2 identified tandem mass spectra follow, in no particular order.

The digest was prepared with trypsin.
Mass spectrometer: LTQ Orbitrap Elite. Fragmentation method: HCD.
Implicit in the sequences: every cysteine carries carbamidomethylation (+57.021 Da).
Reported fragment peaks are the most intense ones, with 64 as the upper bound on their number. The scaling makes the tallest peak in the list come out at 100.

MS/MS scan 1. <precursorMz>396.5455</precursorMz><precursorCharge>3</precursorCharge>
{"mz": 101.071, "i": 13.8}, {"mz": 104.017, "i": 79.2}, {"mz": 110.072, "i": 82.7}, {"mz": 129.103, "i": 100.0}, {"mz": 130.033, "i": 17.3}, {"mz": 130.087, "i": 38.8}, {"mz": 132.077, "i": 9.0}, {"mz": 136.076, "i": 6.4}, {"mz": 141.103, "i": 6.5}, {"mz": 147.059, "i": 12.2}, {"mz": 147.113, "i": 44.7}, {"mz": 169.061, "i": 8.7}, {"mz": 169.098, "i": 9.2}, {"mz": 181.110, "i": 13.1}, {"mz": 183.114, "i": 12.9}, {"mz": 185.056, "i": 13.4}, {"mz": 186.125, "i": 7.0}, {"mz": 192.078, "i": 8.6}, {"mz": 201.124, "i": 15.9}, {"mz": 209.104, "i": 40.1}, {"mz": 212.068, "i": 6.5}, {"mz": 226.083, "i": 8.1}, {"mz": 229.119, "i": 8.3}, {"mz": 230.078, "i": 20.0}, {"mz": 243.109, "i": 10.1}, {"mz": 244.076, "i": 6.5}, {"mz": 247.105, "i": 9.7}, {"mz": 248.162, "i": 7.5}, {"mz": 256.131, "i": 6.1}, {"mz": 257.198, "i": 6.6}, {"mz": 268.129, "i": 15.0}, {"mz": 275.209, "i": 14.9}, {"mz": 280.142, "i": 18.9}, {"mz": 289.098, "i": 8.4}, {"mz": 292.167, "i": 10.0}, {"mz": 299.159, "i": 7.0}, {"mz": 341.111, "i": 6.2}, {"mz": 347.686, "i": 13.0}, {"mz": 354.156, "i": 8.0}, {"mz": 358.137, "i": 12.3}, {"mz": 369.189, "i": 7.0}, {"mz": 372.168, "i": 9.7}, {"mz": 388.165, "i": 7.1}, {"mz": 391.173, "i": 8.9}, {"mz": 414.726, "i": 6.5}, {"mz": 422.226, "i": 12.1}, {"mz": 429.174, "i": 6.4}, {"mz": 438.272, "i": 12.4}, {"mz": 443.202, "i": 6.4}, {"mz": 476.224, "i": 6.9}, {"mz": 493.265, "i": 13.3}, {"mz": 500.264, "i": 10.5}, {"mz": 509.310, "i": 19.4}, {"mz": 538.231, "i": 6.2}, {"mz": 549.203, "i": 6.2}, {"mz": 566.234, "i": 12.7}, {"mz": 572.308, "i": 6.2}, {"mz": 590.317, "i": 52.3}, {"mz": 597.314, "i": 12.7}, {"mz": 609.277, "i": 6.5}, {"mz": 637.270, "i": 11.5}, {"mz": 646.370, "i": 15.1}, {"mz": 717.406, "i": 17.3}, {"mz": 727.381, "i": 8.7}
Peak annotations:
m/z 101.07: imm(Q)
m/z 110.07: imm(H)
m/z 129.10: y1-H2O
m/z 130.09: y1-NH3
m/z 136.08: imm(Y)
m/z 147.11: y1
m/z 201.12: a2
m/z 229.12: b2
m/z 257.20: y2-H2O
m/z 275.21: y2
m/z 280.14: internal-AHA
m/z 358.14: internal-DNQ
m/z 372.17: internal-HAY
m/z 414.73: y7-NH3++
m/z 429.17: internal-DNQA
m/z 438.27: y3
m/z 443.20: internal-AHAY
m/z 500.26: internal-HAYK
m/z 509.31: y4
m/z 646.37: y5
m/z 717.41: y6
Top candidate: LDNQAHAYKK [99%]

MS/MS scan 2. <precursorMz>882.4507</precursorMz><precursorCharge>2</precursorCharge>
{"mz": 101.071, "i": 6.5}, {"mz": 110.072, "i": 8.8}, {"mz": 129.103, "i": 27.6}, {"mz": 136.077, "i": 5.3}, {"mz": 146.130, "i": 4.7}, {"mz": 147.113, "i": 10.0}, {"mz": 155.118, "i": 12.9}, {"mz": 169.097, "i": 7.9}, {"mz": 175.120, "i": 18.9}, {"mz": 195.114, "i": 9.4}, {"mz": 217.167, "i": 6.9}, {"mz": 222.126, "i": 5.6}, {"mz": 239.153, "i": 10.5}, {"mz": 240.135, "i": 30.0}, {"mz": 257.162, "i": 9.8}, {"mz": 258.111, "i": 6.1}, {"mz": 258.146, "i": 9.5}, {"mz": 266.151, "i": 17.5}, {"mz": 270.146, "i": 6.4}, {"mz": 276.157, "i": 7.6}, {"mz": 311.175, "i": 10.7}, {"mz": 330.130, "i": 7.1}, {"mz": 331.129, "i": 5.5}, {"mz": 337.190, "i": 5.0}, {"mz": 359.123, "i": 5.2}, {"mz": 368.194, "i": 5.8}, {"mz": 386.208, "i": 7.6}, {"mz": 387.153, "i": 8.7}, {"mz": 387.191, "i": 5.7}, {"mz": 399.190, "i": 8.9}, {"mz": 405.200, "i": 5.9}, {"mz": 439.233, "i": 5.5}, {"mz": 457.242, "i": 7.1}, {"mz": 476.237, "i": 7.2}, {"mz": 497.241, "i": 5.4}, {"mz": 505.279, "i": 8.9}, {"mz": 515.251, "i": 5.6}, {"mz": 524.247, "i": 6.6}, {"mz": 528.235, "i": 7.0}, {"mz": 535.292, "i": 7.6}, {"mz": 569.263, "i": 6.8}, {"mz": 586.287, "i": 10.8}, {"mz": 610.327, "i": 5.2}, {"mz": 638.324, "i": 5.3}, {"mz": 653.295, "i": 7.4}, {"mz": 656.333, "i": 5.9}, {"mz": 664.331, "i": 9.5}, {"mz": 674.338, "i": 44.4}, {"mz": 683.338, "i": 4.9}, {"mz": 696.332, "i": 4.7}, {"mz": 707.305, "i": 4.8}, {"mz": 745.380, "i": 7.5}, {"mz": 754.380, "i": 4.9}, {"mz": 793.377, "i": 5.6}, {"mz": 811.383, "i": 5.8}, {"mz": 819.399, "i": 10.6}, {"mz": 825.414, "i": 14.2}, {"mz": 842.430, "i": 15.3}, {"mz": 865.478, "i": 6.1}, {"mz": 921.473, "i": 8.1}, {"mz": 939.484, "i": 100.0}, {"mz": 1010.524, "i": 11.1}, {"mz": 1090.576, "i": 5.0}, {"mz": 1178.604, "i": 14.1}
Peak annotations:
m/z 101.07: imm(Q)
m/z 129.10: y1-H2O
m/z 147.11: y1
m/z 169.10: internal-AP
m/z 195.11: internal-PP
m/z 239.15: b2-H2O
m/z 240.14: b2-NH3
m/z 257.16: b2
m/z 258.11: internal-QE
m/z 258.15: y2-H2O
m/z 266.15: internal-APP
m/z 270.15: internal-APT
m/z 276.16: y2
m/z 311.18: internal-APAA
m/z 330.13: internal-EEA
m/z 337.19: internal-PAAP
m/z 368.19: b3-H2O
m/z 386.21: b3
m/z 387.15: internal-QEE
m/z 387.19: y3-H2O
m/z 399.19: internal-PTAE
m/z 405.20: y3
m/z 476.24: y4
m/z 497.24: b4-H2O
m/z 505.28: internal-PAAPPA
m/z 515.25: b4
m/z 528.24: internal-PTAEE
m/z 535.29: internal-PPAPTA
m/z 569.26: b5-NH3
m/z 586.29: b5
m/z 656.33: y6-H2O
m/z 674.34: y6
m/z 683.34: b6
m/z 745.38: y7
m/z 754.38: b7
m/z 825.41: b8
m/z 842.43: y8
m/z 921.47: y9-H2O
m/z 939.48: y9
m/z 1010.52: y10
m/z 1178.60: y12
Top candidate: KQEEAPAAPPAPTAEEK [99%]